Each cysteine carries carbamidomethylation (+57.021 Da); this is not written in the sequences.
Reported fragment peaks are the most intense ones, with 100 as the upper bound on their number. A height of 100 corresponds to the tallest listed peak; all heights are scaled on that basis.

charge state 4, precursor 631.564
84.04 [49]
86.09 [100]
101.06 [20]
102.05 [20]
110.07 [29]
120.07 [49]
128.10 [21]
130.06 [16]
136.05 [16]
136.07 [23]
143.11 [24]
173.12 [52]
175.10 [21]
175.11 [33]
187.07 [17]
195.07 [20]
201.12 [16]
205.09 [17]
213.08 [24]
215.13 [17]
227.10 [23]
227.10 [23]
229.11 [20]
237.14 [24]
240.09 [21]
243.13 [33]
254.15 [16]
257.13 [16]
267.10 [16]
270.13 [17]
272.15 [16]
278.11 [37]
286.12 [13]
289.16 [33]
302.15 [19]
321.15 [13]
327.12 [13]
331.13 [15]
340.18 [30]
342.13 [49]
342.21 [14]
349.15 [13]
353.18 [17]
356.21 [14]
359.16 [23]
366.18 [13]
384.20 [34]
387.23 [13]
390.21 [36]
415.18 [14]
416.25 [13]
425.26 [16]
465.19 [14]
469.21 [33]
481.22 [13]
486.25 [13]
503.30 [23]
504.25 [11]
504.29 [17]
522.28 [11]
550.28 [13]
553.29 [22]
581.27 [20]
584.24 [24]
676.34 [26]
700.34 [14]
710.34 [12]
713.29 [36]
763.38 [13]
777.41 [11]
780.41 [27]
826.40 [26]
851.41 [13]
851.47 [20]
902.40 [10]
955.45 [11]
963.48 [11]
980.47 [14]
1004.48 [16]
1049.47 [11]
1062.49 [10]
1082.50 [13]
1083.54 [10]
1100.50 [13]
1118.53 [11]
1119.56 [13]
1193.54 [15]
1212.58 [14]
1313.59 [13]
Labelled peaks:
713.29,y5
469.21,y3
826.40,y14-NH3^2
584.24,y4
1193.54,y9-H2O
1082.50,y8
Plausible peptides:
- SIDPELISSVGLTEQQIEDMYR, probability 60%

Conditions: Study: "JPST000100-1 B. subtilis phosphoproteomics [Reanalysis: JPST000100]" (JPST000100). Derived from Bacillus subtilis. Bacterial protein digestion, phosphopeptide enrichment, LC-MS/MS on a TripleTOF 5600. Sample conditions: extract: phosphopeptide enrichment. The digest was prepared with trypsin. The spectra were recorded on TripleTOF 5600.